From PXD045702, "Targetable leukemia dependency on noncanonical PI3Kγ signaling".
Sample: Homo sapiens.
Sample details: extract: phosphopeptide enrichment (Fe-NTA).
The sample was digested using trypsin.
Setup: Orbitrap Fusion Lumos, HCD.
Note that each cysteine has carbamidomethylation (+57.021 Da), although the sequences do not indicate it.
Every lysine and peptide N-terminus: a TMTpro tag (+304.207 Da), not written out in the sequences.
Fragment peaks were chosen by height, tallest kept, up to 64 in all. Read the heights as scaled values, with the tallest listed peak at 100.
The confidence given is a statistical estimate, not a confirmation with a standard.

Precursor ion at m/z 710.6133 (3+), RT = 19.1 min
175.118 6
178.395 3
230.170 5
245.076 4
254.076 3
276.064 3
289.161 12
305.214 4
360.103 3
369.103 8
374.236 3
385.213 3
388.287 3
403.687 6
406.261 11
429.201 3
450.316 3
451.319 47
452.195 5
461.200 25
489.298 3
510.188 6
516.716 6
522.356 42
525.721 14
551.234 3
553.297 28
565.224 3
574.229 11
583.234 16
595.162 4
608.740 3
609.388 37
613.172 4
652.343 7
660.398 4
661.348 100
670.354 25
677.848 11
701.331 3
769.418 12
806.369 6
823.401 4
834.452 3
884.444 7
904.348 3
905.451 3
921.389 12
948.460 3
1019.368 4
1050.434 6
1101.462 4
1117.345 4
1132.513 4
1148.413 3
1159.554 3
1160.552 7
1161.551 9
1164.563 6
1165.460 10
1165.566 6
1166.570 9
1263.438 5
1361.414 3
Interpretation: TM[Oxidation]S[Phospho]S[Phospho]DDEDCSAK
P(correct): 99%
PTMs: oxidation on M2, phosphorylation on S3 and phosphorylation on S4
Elemental formula: C65[13C]14H132N16[15N]4O39P2S2
Mass error: -2.2 ppm
Explained intensity: 35%
Protein match: Integrator complex subunit 10 (INTS10, Q9NVR2)
Residues: 379-390
Protein's organism: Homo sapiens
Order not fixed by the main ion series: S3-D6
Marked peaks: cleaved tag = 305.214 | internal-DDE = 360.103 | y4(2+) = 385.213 | b1 = 406.261 | y1 = 451.319 | b2-CH4SO = 489.298 | y2 = 522.356 | b2 = 553.297 | y3 = 609.388 | y4 = 769.418 | y5 = 884.444 | b5-H3PO4 = 904.348 | b6-H3PO4 = 1019.368 | b6 = 1117.345 | b7-H3PO4 = 1148.413 | b8-H3PO4 = 1263.438 | b8 = 1361.414